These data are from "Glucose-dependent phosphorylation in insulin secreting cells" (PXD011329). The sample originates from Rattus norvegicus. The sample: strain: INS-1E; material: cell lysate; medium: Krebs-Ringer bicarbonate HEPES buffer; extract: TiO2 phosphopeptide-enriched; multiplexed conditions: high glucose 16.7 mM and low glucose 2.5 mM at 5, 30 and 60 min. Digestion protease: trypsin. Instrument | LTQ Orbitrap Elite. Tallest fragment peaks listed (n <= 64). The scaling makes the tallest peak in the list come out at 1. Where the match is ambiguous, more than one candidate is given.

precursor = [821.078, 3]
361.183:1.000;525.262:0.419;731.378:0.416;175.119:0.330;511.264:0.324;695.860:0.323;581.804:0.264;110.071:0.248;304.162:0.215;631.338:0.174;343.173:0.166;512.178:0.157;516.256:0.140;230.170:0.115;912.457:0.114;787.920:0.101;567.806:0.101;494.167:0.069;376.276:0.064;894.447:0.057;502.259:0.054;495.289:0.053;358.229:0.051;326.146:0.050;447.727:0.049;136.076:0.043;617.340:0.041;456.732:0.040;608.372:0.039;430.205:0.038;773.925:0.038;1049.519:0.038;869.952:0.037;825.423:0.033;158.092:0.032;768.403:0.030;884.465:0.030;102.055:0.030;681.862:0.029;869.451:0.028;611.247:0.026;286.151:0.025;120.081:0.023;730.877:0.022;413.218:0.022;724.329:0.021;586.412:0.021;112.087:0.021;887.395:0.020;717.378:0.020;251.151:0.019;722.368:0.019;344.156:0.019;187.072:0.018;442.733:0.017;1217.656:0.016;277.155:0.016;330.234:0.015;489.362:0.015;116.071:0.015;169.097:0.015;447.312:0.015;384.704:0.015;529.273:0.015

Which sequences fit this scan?
[+229.1629]-QHLC[+57.0215]GSHLVEALYLVC[+47.9847]GER 0.90

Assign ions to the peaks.
175.119	y1 +R
304.162	y2 +E
361.183	y3 +G
512.178	y4 +C[+47.9847]
611.247	y5 +V
724.329	y6 +L
887.395	y7 +Y
358.229	b1 +[+229.1629]-Q
495.289	b2 +H
608.372	b3 +L
768.403	b4 +C[+57.0215]
384.704	b4^2
825.423	b5 +G
413.218	b5^2
912.457	b6 +S
456.732	b6^2
1049.519	b7 +H
525.262	b7^2
581.804	b8^2 +L
631.338	b9^2 +V
695.860	b10^2 +E
731.378	b11^2 +A
787.920	b12^2 +L
869.451	b13^2 +Y
158.092	y1-NH3
286.151	y2-H2O
343.173	y3-H2O
344.156	y3-NH3
494.167	y4-H2O
894.447	b6-H2O
447.727	b6-H2O^2
516.256	b7-H2O^2
722.368	b11-H2O^2
330.234	a1
884.465	a6
187.072	internal GE
251.151	internal HL
277.155	internal LY
102.055	immonium E
110.071	immonium H
112.087	immonium R-NH3
136.076	immonium Y
230.170	intact tag
869.952	b13^2 13C

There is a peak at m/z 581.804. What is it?
m/z: 581.804 | Ion: b8^2 | Description: the first 8 residues (QHLCGSHL), charge 2+

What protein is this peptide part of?
Insulin-2 (Ins2, P01323), residues 28 to 46.